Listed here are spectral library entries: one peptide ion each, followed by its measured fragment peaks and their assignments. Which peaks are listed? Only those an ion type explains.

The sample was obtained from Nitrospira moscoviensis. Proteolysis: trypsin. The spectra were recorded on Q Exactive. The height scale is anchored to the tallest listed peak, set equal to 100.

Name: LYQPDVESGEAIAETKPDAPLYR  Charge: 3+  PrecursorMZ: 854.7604
[
213.086(31%) internal-PD
230.149(9%) internal-TK
249.158(88%) a2
277.153(34%) b2
292.127(24%) internal-YQ
312.153(21%) internal-PDV
345.139(11%) internal-SGEA
405.212(19%) b3
441.196(19%) internal-PDVE
548.318(23%) y4
619.354(87%) y5
722.893(7%) y13++
831.432(100%) y7
859.431(15%) y16++
923.956(14%) y17++
959.522(14%) y8
973.493(7%) y18++
1060.574(25%) y9
1079.530(33%) y20++
1135.048(7%) y21-NH3++
1189.617(22%) y10
1260.653(51%) y11
1373.746(15%) y12
1444.767(14%) y13
1717.856(8%) y16
]
Est. probability: 0.99

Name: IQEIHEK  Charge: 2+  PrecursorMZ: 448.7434
[
84.045(2%) E-H2O immonium
84.081(6%) K-NH3 immonium
86.097(100%) L/I immonium
102.055(2%) E immonium
110.071(12%) H immonium
129.102(7%) y1-H2O
130.086(3%) y1-NH3
147.112(6%) y1
225.122(4%) b2-NH3
242.148(5%) b2
251.149(2%) internal-IH
258.143(4%) y2-H2O
267.107(6%) internal-HE
276.154(3%) y2
362.181(4%) internal-EIH-H2O
371.190(2%) b3
380.191(7%) internal-EIH
383.196(5%) y6-H2O++
383.689(6%) y6-NH3++
413.213(10%) y3
509.233(3%) internal-EIHE
526.296(4%) y4
637.326(3%) y5-H2O
655.339(6%) y5
766.371(5%) y6-NH3
783.395(3%) y6
]
Est. probability: 0.99

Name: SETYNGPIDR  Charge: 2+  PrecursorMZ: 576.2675
[
84.045(18%) E-H2O immonium
86.097(52%) L/I immonium
102.055(13%) E immonium
112.087(13%) R-NH3 immonium
136.075(37%) Y immonium
158.091(14%) y1-NH3
175.118(100%) y1
189.086(76%) a2
217.081(98%) b2
290.142(16%) y2
300.117(29%) b3-H2O
318.127(27%) b3
500.277(28%) y4
557.301(69%) y5
567.751(25%) precursor-NH3++
654.315(27%) y6-NH3
671.347(68%) y6
834.398(33%) y7
935.437(36%) y8
]
Est. probability: 0.99

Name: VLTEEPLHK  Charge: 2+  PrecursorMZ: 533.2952
[
84.081(28%) K-NH3 immonium
86.097(100%) L/I immonium
110.071(22%) H immonium
129.101(20%) y1-H2O
130.086(7%) y1-NH3
147.112(16%) y1
185.164(63%) a2
203.102(7%) internal-TE-CO
213.159(17%) b2
215.138(9%) internal-LT
231.097(10%) internal-TE
266.157(11%) y2-H2O
284.170(17%) y2
494.306(18%) y4
623.345(7%) y5
752.386(6%) y6
853.438(21%) y7
]
Est. probability: 0.90